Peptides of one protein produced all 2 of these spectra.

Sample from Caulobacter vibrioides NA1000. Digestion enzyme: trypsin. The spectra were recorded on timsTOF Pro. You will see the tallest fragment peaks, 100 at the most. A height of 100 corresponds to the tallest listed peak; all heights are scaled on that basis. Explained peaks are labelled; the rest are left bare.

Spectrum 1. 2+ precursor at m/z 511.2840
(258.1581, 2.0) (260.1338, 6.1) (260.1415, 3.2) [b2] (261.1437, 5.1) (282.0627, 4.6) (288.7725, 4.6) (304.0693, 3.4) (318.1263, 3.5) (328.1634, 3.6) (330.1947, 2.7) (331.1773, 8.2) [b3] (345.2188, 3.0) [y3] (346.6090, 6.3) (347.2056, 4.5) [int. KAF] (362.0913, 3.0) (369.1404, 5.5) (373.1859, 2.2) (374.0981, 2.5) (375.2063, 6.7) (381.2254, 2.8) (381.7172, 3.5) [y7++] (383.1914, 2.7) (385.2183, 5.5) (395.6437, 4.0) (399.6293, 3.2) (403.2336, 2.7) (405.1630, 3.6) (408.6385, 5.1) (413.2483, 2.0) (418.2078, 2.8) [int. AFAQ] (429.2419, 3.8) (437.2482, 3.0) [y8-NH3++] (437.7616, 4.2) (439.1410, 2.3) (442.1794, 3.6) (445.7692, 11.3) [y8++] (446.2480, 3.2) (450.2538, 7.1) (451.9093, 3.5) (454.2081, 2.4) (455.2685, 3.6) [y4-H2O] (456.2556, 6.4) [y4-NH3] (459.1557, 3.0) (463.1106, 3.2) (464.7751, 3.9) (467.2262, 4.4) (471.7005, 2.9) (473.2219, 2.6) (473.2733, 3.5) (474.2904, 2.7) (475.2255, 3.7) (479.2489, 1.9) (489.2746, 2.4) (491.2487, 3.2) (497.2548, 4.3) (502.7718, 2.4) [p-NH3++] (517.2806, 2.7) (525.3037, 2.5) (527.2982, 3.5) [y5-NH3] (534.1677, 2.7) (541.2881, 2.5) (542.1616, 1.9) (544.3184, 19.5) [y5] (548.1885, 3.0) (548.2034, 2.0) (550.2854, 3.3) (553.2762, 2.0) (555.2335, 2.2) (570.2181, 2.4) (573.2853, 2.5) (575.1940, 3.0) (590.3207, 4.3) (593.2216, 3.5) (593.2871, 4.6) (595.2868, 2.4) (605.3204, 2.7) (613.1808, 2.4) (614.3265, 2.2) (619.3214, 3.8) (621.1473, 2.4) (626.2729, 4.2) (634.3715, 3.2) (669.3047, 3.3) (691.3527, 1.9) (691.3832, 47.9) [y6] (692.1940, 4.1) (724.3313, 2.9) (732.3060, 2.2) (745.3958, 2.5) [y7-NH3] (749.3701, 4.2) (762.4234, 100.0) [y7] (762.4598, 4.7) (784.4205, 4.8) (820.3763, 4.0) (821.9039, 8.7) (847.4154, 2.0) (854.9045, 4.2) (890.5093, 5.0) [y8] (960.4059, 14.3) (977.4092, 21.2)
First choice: MKAFAQAVR, probability 0.99

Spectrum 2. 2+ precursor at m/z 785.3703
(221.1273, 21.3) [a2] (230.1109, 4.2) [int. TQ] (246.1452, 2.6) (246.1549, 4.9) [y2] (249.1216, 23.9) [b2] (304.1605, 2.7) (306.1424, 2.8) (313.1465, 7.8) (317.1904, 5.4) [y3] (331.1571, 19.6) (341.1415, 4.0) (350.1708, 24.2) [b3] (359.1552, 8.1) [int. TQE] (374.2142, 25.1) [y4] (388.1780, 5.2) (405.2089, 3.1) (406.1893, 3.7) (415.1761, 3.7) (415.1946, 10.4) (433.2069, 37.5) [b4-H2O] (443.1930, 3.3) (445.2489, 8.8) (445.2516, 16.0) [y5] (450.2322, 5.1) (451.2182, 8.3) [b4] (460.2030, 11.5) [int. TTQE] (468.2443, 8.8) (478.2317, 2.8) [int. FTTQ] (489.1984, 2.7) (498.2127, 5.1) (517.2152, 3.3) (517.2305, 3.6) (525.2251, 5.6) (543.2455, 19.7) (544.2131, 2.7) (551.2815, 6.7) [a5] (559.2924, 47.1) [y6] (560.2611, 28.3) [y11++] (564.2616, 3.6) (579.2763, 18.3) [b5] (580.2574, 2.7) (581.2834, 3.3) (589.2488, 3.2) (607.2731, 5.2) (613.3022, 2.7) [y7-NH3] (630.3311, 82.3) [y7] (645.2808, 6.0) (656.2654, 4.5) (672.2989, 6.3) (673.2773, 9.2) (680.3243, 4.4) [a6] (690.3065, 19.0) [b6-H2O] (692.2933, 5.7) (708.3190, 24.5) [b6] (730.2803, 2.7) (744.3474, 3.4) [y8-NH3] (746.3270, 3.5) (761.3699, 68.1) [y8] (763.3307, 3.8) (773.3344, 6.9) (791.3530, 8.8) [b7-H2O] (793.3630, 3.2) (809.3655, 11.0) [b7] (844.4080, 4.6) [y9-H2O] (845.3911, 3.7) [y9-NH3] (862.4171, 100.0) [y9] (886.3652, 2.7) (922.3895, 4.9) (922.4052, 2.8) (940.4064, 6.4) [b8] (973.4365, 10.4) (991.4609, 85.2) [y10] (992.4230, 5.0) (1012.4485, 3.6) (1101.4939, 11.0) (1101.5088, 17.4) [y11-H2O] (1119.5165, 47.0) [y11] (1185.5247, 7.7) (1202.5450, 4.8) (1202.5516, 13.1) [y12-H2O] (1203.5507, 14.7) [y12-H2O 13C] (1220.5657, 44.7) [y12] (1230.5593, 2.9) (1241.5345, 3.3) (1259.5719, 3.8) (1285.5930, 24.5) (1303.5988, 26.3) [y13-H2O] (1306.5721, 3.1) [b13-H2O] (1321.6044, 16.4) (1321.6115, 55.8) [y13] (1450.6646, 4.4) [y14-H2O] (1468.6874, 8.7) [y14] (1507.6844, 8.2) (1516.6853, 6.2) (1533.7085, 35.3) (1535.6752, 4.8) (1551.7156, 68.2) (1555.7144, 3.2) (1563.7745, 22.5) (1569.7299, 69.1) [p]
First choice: TFTTQETMANAGAAR, probability 0.99

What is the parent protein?
Glucose-6-phosphate isomerase (pgi, B8GY92).

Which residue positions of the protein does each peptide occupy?
MKAFAQAVR (122-130), TFTTQETMANAGAAR (204-218).

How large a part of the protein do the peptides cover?
4% of the protein: 24 of 539 residues.